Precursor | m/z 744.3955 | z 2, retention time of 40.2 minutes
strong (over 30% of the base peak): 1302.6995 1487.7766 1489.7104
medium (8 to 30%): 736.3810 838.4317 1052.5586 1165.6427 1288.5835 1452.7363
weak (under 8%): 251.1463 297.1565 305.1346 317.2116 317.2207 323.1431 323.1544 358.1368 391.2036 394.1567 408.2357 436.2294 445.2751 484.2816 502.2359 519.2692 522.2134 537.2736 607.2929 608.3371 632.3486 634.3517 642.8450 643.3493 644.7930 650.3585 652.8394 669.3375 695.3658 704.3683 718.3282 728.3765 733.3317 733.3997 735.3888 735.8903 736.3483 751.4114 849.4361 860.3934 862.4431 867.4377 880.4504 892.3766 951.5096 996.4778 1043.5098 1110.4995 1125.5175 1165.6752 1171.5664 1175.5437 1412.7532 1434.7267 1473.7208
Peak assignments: y3 +IGK at 317.2207; y4 +Q at 445.2751; y5 +Y at 608.3371; y7 +TE at 838.4317; y8 +I at 951.5096; y9 +T at 1052.5586; y10 +L at 1165.6427; y11 +H at 1302.6995; b3 +GQH at 323.1431; b4 +L at 436.2294; b5 +T at 537.2736; b6 +I at 650.3585; b7 +T at 751.4114; b8 +E at 880.4504; b9 +Y at 1043.5098; b10 +Q at 1171.5664; y11-17^2+ at 643.3493; y12-18 at 1412.7532; b3-18 at 305.1346; b5-18 at 519.2692; b6-18 at 632.3486; b7-18 at 733.3997; b8-18 at 862.4431; a4 at 408.2357; precursor-18^2+ at 735.3888; precursor-17^2+ at 735.8903; precursor at 1487.7766; int(TEY) at 394.1567; int(TEYQ) at 522.2134
Proposed sequence: GQHLTITEYQIGK 0.99
Formula: C66H106N18O21
Bond coverage: 9 of 12
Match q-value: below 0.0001
Neutral mass: 1486.776 Da
Apparently also in the isolation window: SIYEEYGYHISK, 2+, precursor 744.85. Ions: y6 at 704.3683; y7 at 867.4377; y8 at 996.4778; y9 at 1125.5175; y10 at 1288.5835

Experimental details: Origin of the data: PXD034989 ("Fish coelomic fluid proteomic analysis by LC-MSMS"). Proteins were digested with trypsin. MS instrument: timsTOF Pro.